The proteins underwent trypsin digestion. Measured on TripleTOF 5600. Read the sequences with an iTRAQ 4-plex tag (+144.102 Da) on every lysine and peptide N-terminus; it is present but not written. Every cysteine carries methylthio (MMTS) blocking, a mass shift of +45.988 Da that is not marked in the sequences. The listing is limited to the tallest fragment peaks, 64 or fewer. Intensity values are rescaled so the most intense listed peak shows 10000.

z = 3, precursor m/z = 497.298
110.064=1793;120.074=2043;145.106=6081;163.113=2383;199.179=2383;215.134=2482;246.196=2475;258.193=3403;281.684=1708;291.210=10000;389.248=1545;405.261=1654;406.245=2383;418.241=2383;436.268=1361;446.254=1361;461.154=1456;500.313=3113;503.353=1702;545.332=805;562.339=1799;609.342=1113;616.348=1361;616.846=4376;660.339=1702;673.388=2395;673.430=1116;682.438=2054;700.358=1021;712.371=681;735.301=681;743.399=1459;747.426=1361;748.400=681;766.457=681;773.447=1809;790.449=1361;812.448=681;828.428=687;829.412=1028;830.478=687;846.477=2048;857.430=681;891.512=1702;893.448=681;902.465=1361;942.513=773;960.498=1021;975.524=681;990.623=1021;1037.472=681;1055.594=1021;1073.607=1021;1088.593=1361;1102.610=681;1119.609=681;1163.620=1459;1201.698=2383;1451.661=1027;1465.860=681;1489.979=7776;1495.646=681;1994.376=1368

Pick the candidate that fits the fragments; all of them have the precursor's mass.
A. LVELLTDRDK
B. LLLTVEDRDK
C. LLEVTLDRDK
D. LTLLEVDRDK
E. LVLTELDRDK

Answer: C

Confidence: very strong
Explained peaks:
y1: 291.210
y9^2+: 616.846
b1: 258.193
b3: 500.313
y2: 406.245
b5-18: 682.438
y3: 562.339
y4-17: 660.339
y6: 891.512
y6^2+: 446.254
y5: 790.449
y8: 1119.609